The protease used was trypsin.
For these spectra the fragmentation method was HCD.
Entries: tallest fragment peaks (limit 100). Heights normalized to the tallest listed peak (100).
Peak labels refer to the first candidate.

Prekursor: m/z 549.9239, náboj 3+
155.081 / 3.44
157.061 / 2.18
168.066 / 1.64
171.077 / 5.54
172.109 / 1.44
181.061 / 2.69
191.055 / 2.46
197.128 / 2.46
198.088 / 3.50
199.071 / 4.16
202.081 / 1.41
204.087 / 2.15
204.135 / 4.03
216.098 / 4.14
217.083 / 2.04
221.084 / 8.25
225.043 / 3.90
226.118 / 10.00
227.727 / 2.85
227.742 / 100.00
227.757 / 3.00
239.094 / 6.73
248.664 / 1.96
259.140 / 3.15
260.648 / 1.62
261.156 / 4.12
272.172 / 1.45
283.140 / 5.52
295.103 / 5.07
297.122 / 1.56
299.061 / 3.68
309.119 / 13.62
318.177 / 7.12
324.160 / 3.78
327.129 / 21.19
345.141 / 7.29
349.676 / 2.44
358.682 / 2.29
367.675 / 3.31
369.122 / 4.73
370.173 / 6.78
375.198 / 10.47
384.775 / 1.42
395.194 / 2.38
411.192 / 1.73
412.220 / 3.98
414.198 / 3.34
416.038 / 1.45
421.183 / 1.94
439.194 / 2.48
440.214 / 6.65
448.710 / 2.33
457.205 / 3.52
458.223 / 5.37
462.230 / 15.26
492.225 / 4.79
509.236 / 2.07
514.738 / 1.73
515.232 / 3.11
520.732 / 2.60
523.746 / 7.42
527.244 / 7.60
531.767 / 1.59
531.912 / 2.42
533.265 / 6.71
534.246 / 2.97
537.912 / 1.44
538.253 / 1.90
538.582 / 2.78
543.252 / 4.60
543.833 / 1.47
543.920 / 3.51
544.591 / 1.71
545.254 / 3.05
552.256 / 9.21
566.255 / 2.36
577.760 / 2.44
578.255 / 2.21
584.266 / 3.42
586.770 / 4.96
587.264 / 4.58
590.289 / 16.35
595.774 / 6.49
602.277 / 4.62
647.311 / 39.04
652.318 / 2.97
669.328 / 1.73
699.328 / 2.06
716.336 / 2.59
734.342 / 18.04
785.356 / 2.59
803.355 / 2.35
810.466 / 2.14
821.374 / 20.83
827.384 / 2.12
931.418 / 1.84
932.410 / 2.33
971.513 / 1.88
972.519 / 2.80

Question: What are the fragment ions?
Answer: y2+ +GK = 204.14 | y3+ +G = 261.16 | y4+ +G = 318.18 | y5+ +G = 375.20 | y6+ +S = 462.23 | y7+ +A = 533.27 | y8+ +G = 590.29 | y9+ +G = 647.31 | y9++ = 324.16 | y10+ +S = 734.34 | y10++ = 367.68 | y11+ +S = 821.37 | y11++ = 411.19 | y13++ +PQ = 523.75 | y14++ +G = 552.26 | y15++ +S = 595.77 | y16++ +L = 652.32 | y17++ +Q = 716.34 | b2+ +ES = 217.08 | b3+ +Q = 345.14 | b4+ +L = 458.22 | b5+ +S = 545.25 | b6+ +G = 602.28 | b7+ +P = 699.33 | b8+ +Q = 827.38 | y11-H2O+ = 803.36 | y12-H2O+ = 931.42 | y12-NH3+ = 932.41 | y13-H2O++ = 514.74 | y13-NH3++ = 515.23 | y14-H2O++ = 543.25 | y15-H2O++ = 586.77 | y15-NH3++ = 587.26 | b2-H2O+ = 199.07 | b3-H2O+ = 327.13 | b4-H2O+ = 440.21 | b5-H2O+ = 527.24 | b6-H2O+ = 584.27 | precursor-H2O+++ = 543.92 | internal GP = 155.08 | internal SQ-H2O = 198.09 | internal SGG = 202.08 | internal SQ = 216.10 | internal PQ = 226.12 | internal GPQ = 283.14 | internal SGPQ = 370.17 | internal PQSSG = 457.21

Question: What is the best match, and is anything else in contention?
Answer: ESQLSGPQSSGGASGGGGK [high, 99%]

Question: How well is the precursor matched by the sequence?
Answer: Compared with the calculated m/z (549.9238), the error amounts to +0.2 ppm.

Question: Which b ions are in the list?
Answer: b2, b3, b4, b5, b6, b7 and b8.